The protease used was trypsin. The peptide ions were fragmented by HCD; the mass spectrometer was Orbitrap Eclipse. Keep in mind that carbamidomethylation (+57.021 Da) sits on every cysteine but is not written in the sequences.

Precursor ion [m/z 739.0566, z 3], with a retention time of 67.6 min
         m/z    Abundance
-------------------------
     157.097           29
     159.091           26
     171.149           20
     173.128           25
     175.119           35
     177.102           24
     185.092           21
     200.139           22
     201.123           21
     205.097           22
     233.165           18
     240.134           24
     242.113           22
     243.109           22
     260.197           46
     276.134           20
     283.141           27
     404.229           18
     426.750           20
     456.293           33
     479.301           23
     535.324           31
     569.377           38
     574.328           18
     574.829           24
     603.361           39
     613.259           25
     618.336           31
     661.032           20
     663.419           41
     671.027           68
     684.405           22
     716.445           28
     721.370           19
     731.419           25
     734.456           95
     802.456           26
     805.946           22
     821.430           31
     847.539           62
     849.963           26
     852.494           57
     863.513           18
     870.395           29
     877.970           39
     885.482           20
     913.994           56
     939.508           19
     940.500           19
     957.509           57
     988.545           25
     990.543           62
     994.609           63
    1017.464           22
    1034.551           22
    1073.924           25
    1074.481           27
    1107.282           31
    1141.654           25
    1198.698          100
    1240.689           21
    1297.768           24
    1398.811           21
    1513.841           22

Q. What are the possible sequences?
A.
  FGPSGANADTVGFFIAKFQKI (99%)

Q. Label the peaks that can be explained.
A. 177.10 a(2) | 205.10 b(2) | 242.11 int(GPS) | 243.11 int(GAN) | 260.20 y(2) | 404.23 int(KFQ) | 535.32 y(4) | 663.42 y(5) | 671.03 y(19)^3 | 734.46 y(6) | 847.54 y(7) | 849.96 y(15)^2 | 885.48 y(16)^2 | 913.99 y(17)^2 | 957.51 y(18)^2 | 994.61 y(8) | 1017.46 b(11) | 1034.55 y(20)^2 | 1074.48 b(12) | 1198.70 y(10) | 1297.77 y(11) | 1398.81 y(12) | 1513.84 y(13)